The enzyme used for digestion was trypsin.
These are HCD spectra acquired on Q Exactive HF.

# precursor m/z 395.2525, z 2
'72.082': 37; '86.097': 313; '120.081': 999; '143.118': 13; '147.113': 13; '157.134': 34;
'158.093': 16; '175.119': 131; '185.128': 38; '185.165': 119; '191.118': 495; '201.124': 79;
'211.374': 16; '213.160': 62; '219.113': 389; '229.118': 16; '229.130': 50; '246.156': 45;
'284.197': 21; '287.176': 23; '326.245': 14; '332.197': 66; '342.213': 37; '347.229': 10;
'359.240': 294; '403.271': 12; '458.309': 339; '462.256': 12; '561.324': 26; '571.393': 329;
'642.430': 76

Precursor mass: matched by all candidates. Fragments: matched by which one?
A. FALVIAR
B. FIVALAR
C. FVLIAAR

(A)
Totals of matched b and y ions: 8 for A, 4 for B and 3 for C.

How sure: near certain, 99%
Peak labels: immonium V 72.082, immonium L/I 86.097, immonium F 120.081, AL-CO internal 157.134, y1-NH3 158.093, y1 175.119, AL internal 185.128, LV-CO internal 185.165, a2 191.118, LV internal 213.160, b2 219.113, y2-NH3 229.130, y2 246.156, ALV internal 284.197, LVI internal 326.245, b3 332.197, y3-NH3 342.213, y3 359.240, y4 458.309, y5 571.393, y6 642.430